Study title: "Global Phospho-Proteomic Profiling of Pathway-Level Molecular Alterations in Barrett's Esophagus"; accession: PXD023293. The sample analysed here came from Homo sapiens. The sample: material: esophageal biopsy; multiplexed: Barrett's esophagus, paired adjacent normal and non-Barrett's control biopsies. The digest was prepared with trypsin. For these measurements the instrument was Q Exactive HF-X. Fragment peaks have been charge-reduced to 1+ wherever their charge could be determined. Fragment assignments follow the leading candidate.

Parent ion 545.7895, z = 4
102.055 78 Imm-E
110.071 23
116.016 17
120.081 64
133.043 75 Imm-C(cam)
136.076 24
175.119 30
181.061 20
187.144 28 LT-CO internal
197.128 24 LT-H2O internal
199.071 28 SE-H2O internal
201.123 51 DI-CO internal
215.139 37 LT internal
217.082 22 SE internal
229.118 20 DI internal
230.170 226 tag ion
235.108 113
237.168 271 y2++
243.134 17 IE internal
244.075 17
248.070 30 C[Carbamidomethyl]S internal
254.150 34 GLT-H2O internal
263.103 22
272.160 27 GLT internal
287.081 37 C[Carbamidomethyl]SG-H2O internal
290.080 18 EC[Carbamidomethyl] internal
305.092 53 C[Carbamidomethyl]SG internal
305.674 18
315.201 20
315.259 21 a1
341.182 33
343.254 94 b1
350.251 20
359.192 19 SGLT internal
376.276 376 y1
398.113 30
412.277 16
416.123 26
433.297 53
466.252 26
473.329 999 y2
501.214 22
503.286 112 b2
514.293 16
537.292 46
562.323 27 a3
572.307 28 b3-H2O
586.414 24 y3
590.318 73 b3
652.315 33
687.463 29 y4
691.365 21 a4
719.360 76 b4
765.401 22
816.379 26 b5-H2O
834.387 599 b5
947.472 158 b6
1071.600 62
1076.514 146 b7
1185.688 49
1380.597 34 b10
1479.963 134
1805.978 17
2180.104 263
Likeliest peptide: [TMT6plex]-IC[Carbamidomethyl]SEDIEC[Carbamidomethyl]SGLTIPK[TMT6plex] (99%)
PTMs: a TMT 6/10/11-plex tag on the N-terminus, carbamidomethylation on C2, carbamidomethylation on C8 and a TMT 6/10/11-plex tag on K15
Theoretical neutral mass: 2179.1270 Da
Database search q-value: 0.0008
Source protein: Plakophilin-1 (PKP1, Q13835)
Measured neutral mass: 2179.129 Da
Stretches of unproven order: C8-G10